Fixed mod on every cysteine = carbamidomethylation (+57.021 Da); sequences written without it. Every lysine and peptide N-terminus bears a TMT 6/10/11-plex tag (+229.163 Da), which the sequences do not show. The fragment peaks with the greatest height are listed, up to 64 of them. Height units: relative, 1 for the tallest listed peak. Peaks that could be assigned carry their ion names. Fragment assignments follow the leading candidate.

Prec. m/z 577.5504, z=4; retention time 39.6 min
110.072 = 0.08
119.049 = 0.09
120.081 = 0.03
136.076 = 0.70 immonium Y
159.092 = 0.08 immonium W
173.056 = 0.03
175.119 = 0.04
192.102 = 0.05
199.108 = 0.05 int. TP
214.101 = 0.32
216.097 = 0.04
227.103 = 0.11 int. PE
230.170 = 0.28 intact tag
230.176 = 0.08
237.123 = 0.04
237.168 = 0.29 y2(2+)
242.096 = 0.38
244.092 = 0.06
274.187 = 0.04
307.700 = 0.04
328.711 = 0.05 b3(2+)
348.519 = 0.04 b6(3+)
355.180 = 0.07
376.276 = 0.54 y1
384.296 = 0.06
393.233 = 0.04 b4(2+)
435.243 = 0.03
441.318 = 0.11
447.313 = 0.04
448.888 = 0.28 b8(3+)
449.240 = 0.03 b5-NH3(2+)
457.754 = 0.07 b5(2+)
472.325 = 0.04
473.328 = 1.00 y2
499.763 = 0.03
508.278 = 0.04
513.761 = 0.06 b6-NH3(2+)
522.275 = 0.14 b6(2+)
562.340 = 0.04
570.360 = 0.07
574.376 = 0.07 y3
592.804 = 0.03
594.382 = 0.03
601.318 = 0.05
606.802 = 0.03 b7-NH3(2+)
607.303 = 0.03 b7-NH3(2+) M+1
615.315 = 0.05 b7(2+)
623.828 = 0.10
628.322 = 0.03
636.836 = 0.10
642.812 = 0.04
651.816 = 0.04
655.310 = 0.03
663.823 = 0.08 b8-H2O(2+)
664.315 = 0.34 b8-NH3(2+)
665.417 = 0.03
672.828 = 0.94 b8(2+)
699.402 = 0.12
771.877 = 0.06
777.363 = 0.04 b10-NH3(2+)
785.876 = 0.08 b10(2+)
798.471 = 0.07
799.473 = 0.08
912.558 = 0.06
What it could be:
1. RNREEEWDPEYTPK (almost certain)
PTMs: only the fixed ones
Formula: C96[13C]8H157N25[15N]2O32
Monoisotopic mass: 2306.1697 Da
Precursor mass error: +1.2 ppm
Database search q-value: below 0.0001
Organism: Homo sapiens

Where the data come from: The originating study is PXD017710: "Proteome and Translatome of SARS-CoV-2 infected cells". Derived from Homo sapiens. For digestion, trypsin was used. MS/MS on Q Exactive HF, fragmentation by HCD.